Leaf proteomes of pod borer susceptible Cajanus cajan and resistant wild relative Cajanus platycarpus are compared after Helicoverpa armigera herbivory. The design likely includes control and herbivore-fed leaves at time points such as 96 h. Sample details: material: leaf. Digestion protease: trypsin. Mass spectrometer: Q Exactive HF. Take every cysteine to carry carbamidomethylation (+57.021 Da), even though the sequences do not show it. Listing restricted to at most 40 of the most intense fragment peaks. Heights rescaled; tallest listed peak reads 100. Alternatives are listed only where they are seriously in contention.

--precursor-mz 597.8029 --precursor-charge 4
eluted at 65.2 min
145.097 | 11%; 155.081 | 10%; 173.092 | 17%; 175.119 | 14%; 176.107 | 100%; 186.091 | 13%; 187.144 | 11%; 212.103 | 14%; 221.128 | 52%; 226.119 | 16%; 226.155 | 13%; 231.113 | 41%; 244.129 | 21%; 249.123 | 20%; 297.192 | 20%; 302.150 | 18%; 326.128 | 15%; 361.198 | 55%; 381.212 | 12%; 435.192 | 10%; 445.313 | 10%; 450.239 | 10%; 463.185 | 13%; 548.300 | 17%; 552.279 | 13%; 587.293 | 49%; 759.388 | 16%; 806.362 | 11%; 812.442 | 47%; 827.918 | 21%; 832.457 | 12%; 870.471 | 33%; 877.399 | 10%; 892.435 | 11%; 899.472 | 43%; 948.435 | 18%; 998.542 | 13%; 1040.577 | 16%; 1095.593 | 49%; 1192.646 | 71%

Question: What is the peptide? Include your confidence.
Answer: FTAATLEHGMHPPVSPKPEWR
Match confidence: high
Next best: n/a

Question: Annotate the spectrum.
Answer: y1 +R (175.119), y2 +W (361.198), y4 +PE (587.293), y6 +PK (812.442), y7 +S (899.472), y7^2 (450.239), y8 +V (998.542), y9 +P (1095.593), y9^2 (548.300), y10 +P (1192.646), y13^2 +GMH (759.388), y14^2 +H (827.918), y14^3 (552.279), y15^2 +E (892.435), b2 +FT (249.123), b2-H2O (231.113), b3-H2O (302.150), a2 (221.128), internal-TA-CO (145.097), internal-TA-H2O (155.081), internal-TA (173.092), internal-TAA-H2O (226.119), internal-PK (226.155), internal-TAA (244.129), internal-HGM (326.128), internal-PPVS (381.212), internal-HGMH (463.185)

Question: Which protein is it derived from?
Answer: phosphoenolpyruvate carboxylase (KK1_024667, A0A151SEN4), residues 689 to 709.

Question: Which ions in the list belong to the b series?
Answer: b2.

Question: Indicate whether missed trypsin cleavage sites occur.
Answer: No, none.